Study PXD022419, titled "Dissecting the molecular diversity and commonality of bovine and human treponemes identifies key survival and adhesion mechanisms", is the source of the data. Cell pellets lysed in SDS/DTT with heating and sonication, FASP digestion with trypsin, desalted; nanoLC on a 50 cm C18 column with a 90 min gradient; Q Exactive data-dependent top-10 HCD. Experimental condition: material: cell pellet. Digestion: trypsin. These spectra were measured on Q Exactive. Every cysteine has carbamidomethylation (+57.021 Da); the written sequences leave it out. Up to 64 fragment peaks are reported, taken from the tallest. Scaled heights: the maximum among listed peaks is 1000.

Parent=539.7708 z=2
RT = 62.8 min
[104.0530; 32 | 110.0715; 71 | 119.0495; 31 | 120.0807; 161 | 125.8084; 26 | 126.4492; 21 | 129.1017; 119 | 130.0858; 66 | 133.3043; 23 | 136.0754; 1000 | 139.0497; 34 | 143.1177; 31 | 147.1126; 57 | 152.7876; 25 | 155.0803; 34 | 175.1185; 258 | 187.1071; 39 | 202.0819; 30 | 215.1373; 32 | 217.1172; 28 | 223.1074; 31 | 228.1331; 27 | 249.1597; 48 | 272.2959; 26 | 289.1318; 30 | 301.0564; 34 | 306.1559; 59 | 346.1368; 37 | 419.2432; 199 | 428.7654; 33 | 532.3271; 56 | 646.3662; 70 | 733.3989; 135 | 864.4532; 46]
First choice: (pyro)-QAYSNILMR (confident, 99%)
Modified residues: cyclisation to pyroglutamate on the N-terminus
Formula: C47H75N13O14S
Calculated mass: 1077.5277 Da
Intensity explained: 67%
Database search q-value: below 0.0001
Protein: Tetratricopeptide repeat protein (HMPREF9195_01450, A0AA87TER6)
Residues: 357-365
Observed mass: 1077.527 Da
Assigned peaks:
  104.0530 M immonium
  136.0754 Y immonium
  155.0803 a2
  175.1185 y1
  202.0819 int SN
  228.1331 int NI
  289.1318 y2-NH3
  306.1559 y2
  346.1368 b3
  419.2432 y3
  532.3271 y4
  646.3662 y5
  733.3989 y6